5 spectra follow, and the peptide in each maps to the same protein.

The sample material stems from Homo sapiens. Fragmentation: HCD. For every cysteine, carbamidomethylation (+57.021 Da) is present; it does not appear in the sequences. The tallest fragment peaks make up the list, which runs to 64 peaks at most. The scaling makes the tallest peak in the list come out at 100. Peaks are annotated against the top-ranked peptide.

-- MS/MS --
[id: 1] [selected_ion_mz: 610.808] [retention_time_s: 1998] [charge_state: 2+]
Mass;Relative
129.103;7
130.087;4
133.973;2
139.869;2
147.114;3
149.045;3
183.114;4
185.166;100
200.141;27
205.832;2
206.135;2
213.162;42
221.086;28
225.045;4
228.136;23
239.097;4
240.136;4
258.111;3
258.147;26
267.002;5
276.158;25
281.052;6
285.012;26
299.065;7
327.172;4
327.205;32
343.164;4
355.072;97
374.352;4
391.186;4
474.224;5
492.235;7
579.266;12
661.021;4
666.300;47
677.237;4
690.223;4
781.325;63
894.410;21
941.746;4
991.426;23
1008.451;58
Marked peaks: y1 +K = 147.114; y2 +E = 276.158; y3 +D = 391.186; y4 +T = 492.235; y5 +S = 579.266; y6 +S = 666.300; y7 +D = 781.325; y8 +L = 894.410; y9 +N = 1008.451; b2 +VL = 213.162; b3 +N = 327.205; y1-H2O = 129.103; y1-NH3 = 130.087; y2-H2O = 258.147; y4-H2O = 474.224; y9-NH3 = 991.426; a2 = 185.166; internal-LN-CO = 200.141; internal-LN = 228.136; internal-NLD = 343.164
Plausible peptides:
1. VLNLDSSTDEK, probability 99%

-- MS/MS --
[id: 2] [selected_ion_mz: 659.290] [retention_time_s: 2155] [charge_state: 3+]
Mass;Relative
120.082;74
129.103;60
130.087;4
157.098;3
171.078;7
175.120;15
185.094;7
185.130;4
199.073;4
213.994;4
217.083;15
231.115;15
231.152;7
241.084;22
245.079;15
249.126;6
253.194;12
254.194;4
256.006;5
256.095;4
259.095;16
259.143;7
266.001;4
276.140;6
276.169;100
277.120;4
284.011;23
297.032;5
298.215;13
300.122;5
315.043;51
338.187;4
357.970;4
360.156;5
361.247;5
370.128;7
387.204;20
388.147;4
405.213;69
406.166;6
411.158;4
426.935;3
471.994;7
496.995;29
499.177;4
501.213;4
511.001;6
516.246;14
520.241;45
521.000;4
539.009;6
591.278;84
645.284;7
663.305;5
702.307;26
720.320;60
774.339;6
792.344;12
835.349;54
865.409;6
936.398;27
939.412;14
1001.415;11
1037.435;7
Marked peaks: y1 +R = 175.120; y4 +DET = 520.241; y5 +A = 591.278; y6 +E = 720.320; y7 +D = 835.349; y8 +T = 936.398; y9 +T = 1037.435; b2 +FK = 276.169; b3 +E = 405.213; b5 +EE = 663.305; b6 +E = 792.344; b7 +F = 939.412; y6-H2O = 702.307; b2-NH3 = 259.143; b3-H2O = 387.204; b4-H2O = 516.246; b5-H2O = 645.284; b6-H2O = 774.339; internal-TD-H2O = 199.073; internal-TD = 217.083; internal-FT-H2O = 231.115; internal-EE-H2O = 241.084; internal-DE = 245.079; internal-FT = 249.126; internal-EE = 259.095; internal-EF = 277.120; internal-EEF = 406.166; imm. F = 120.082
Plausible peptides:
1. FKEEEEFTTDEADETR, probability 98%

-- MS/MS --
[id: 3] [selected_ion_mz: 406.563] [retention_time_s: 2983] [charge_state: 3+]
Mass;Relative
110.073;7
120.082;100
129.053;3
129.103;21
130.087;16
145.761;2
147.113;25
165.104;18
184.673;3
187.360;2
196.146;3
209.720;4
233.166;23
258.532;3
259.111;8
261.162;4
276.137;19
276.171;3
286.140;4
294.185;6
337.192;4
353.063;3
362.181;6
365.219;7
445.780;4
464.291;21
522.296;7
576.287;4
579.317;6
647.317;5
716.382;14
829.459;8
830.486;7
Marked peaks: y1 +K = 147.113; y2 +F = 294.185; y3 +A = 365.219; y4 +V = 464.291; y5 +D = 579.317; y6 +H = 716.382; y7 +L = 829.459; b2 +IF = 261.162; y1-H2O = 129.103; y1-NH3 = 130.087; y2-H2O = 276.171; a2 = 233.166; internal-FQ = 276.137; internal-DVA = 286.140; imm. H = 110.073; imm. F = 120.082
Plausible peptides:
1. IFQLHDVAFK, probability 99%

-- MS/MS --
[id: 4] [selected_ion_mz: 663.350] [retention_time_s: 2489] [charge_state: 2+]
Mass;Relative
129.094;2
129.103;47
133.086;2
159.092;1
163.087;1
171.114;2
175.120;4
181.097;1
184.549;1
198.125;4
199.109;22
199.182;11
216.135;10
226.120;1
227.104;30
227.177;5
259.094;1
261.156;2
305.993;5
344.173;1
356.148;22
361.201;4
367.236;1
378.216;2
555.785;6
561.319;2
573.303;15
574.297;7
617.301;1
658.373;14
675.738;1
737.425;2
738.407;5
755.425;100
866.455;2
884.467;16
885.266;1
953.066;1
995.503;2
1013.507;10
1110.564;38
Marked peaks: y1 +R = 175.120; y2 +W = 361.201; y4 +SI = 561.319; y5 +P = 658.373; y6 +P = 755.425; y6 2+ = 378.216; y7 +E = 884.467; y8 +E = 1013.507; y9 +P = 1110.564; y9 2+ = 555.785; b2 +SK = 216.135; y2-NH3 = 344.173; y7-H2O = 866.455; y8-H2O = 995.503; b2-H2O = 198.125; b2-NH3 = 199.109; internal-PE = 227.104; internal-EE = 259.094; internal-PEE = 356.148; imm. W = 159.092
Plausible peptides:
1. SKPEEPPSIWR, probability 99%

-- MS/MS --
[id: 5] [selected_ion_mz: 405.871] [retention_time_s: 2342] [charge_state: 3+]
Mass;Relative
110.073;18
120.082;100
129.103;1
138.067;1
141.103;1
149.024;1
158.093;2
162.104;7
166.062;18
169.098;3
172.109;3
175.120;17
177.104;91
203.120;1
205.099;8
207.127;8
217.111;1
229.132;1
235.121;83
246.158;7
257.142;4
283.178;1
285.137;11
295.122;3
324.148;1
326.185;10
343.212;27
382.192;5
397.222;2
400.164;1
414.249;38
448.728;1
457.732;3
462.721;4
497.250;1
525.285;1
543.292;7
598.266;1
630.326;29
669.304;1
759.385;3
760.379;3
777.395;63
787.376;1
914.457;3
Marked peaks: y1 +R = 175.120; y2 +A = 246.158; y3 +P = 343.212; y3 2+ = 172.109; y4 +A = 414.249; y5 +E = 543.292; y6 +S = 630.326; y7 +F = 777.395; y8 +H = 914.457; y8 2+ = 457.732; b2 +GF = 205.099; y1-NH3 = 158.093; y2-NH3 = 229.132; y3-NH3 = 326.185; y4-NH3 = 397.222; y5-H2O = 525.285; y7-H2O = 759.385; y8-H2O 2+ = 448.728; y9-H2O 2+ = 497.250; a2 = 177.104; internal-AP-CO = 141.103; internal-AP = 169.098; internal-PH-CO = 207.127; internal-PH = 235.121; internal-HF-CO = 257.142; internal-HF = 285.137; internal-FPH = 382.192; internal-PHFSE = 598.266; internal-PHFSEA = 669.304; imm. H = 110.073; imm. F = 120.082
Plausible peptides:
1. GFPHFSEAPAR, probability 99%

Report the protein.
DNA-directed primase/polymerase protein (PRIMPOL, Q96LW4).

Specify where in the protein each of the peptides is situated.
SKPEEPPSIWR (33-43), VLNLDSSTDEK (155-165), IFQLHDVAFK (171-180), GFPHFSEAPAR (215-225), FKEEEEFTTDEADETR (473-488).

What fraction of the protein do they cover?
Covered: 59 of 560 residues = 11%.